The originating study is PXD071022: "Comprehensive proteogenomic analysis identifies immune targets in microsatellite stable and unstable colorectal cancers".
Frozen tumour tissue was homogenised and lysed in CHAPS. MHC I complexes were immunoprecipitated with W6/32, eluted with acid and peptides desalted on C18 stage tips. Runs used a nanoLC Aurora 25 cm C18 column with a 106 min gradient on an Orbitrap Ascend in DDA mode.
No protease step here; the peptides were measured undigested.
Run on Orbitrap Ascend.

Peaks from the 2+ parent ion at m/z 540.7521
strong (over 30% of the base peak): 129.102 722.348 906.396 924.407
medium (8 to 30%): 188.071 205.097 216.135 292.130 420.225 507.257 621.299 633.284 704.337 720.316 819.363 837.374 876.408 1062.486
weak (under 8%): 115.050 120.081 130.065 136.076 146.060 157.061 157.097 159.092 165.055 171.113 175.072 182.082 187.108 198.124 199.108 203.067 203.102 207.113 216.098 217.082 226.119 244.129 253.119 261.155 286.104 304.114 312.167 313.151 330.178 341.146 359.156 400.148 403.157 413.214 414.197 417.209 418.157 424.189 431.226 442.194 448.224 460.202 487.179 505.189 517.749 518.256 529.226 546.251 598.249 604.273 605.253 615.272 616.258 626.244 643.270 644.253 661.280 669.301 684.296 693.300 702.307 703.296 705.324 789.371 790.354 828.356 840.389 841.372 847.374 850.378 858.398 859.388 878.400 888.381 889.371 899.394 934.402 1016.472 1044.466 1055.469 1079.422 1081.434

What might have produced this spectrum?
GVSDTNSKSW
Probability: 0.99
Other possibilities: none in contention

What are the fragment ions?
205.097 [y_1]; 292.130 [y_2]; 420.225 [y_3]; 507.257 [y_4]; 621.299 [y_5]; 722.348 [y_6]; 837.374 [y_7]; 924.407 [y_8]; 157.097 [b_2]; 244.129 [b_3]; 359.156 [b_4]; 460.202 [b_5]; 661.280 [b_7]; 789.371 [b_8]; 876.408 [b_9]; 604.273 [y_5-NH3]; 704.337 [y_6-H2O]; 705.324 [y_6-NH3]; 819.363 [y_7-H2O]; 906.396 [y_8-H2O]; 226.119 [b_3-H2O]; 341.146 [b_4-H2O]; 442.194 [b_5-H2O]; 643.270 [b_7-H2O]; 644.253 [b_7-NH3]; 858.398 [b_9-H2O]; 859.388 [b_9-NH3]; 129.102 [a_2]; 216.135 [a_3]; 633.284 [a_7]; 175.072 [SD-CO internal]; 187.108 [VS internal]; 203.067 [SD internal]; 216.098 [TN internal]; 217.082 [DT internal]; 286.104 [SDT-H2O internal]; 304.114 [SDT internal]; 312.167 [NSK-H2O internal]; 330.178 [NSK internal]; 417.209 [NSKS internal]; 418.157 [SDTN internal]; 431.226 [TNSK internal]; 159.092 [imm W]

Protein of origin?
Ubiquitin-conjugating enzyme E2 variant 3 (UEVLD, Q8IX04), residues 165 to 174.

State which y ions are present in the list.
y1, y2, y3, y4, y5, y6, y7 and y8.

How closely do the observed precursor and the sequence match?
The computed m/z is 540.7515; the error is therefore +1.2 ppm.